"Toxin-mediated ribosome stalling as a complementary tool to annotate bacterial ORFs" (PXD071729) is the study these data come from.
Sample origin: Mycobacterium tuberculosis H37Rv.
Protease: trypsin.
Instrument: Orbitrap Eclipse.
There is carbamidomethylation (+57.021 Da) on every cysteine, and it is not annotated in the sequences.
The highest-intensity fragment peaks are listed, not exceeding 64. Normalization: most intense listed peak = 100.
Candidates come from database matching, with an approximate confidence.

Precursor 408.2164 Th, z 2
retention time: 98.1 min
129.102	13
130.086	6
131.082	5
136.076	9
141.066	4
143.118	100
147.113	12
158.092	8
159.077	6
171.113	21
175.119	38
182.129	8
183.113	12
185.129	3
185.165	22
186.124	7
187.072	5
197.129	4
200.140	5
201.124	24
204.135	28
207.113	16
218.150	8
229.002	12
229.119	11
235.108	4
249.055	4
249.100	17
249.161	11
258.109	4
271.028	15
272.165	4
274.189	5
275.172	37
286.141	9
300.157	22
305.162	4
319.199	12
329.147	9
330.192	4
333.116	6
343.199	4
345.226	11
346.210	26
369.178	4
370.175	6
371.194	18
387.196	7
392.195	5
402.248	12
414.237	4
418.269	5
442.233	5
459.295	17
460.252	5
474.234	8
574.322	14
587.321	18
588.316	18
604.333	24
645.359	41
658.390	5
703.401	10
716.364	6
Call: VELSPDR, probability 0.99
Modifications: none; Molecular formula: C34H58N10O13; Calculated monoisotopic mass: 814.4185 Da; Error: -0.3 ppm; Cleavages seen: 5 of 6; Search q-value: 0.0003; Residues whose order the peaks leave open: P5-D6
Peak labels: 158.092: y1-NH3+, 175.119: y1+, 201.124: a2+, 229.119: b2+, 370.175: y3-NH3+, 387.196: y3+, 474.234: y4+, 587.321: y5+, 716.364: y6+
Likely also present: AVADIAAGK/2 at m/z 408.23, with 147.113: y1+, 171.113: b2+, 204.135: y2+, 275.172: y3+, 346.210: y4+, 459.295: y5+, 574.322: y6+, 645.359: y7+